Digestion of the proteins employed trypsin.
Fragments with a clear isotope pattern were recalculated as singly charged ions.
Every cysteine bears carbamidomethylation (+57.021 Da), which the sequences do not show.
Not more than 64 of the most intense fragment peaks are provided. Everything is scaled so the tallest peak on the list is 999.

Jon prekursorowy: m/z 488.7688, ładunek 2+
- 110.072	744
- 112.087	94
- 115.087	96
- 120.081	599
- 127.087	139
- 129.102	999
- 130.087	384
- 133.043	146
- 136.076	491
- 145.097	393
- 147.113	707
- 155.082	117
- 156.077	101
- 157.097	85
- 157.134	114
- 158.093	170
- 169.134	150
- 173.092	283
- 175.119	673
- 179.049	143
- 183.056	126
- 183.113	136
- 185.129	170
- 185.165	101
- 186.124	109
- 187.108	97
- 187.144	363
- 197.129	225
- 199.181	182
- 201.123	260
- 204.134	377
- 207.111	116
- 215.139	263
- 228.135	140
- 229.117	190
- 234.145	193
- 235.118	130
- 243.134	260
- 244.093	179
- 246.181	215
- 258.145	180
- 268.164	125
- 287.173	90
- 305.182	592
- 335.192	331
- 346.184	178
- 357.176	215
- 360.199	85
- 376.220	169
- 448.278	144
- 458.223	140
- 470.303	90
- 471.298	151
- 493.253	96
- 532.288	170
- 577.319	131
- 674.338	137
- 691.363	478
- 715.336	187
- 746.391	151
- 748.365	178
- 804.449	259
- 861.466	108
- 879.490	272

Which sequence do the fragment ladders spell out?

The precursor appears at m/z 488.7688 with charge 2+; its neutral mass is 975.523 Da.

The y ions, taken from the C-terminus, build up from water plus a proton (19.018):
y1 147.113: +128.095 = K
y2 234.145: +87.032 = S
y3 335.192: +101.047 = T
y4 448.278: +113.086 = L/I
y5 577.319: +129.041 = E
y6 691.363: +114.044 = N
y7 804.449: +113.086 = L/I
Remaining mass between the last y ion and MH+: 172.08 = a gap that may be A + T (this step gives no order)

Result: [172.08]LNELTSK, incomplete where a mass is shown. Each L may be isoleucine.

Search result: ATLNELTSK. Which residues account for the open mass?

Gap 172.08 -> AT (172.085)
The whole peptide comes to 975.524 Da, against 975.523 measured.

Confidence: confident, 99%
Fragment ions:
- y1-H2O, 129.102
- y1-NH3, 130.087
- a2, 145.097
- y1, 147.113
- b2-H2O, 155.082
- b2, 173.092
- y2, 234.145
- b3-H2O, 268.164
- y3, 335.192
- y6++, 346.184
- LNE internal, 357.176
- y4, 448.278
- TLNE internal, 458.223
- y5, 577.319
- y6-NH3, 674.338
- y6, 691.363
- y7, 804.449